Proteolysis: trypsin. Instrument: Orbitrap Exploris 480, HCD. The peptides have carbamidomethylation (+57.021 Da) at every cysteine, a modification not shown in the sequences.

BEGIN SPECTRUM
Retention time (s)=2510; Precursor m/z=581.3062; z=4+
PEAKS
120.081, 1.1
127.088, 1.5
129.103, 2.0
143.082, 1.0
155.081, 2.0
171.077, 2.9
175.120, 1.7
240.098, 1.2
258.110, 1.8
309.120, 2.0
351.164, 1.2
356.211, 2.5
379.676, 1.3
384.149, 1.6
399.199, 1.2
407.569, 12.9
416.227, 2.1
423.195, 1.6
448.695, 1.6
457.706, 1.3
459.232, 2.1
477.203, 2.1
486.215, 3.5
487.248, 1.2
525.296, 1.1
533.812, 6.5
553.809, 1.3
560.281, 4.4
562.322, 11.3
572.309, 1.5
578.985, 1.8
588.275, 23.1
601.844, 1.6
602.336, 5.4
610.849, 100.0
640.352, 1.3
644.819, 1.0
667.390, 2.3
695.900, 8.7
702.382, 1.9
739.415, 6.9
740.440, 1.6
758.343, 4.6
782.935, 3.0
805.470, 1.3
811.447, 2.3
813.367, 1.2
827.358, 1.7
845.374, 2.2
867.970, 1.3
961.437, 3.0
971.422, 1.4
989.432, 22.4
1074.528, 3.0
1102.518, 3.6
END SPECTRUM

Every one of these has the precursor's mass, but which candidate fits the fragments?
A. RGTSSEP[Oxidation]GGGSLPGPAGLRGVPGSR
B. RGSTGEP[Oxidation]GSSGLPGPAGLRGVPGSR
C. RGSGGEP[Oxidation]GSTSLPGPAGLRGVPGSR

Answer: B, RGSTGEP[Oxidation]GSSGLPGPAGLRGVPGSR. How many b and y ions match? 15 for A, 23 for B and 12 for C.

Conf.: 90%
Assignments: int PG-CO 127.09 | int P[Oxidation]G-CO 143.08 | int PG 155.08 | int P[Oxidation]G 171.08 | y1 175.12 | int P[Oxidation]GS-H2O 240.10 | int P[Oxidation]GS 258.11 | b7^2 351.16 | y11^3 356.21 | b8^2 379.68 | y4-NH3 399.20 | y13^3 407.57 | y4 416.23 | b9^2 423.20 | b10-H2O^2 457.71 | b5 459.23 | b11-H2O^2 486.22 | y11-NH3^2 525.30 | y11^2 533.81 | y12-NH3^2 553.81 | a6 560.28 | y12^2 562.32 | y19^3 578.99 | b6 588.28 | y13-H2O^2 601.84 | y13-NH3^2 602.34 | y13^2 610.85 | y14^2 667.39 | y15^2 695.90 | y16^2 739.42 | b8 758.34 | y17^2 782.94 | y18^2 811.45 | b9-H2O 827.36 | b9 845.37 | y19^2 867.97 | a11 961.44 | b11-H2O 971.42 | b11 989.43 | a12 1074.53 | b12 1102.52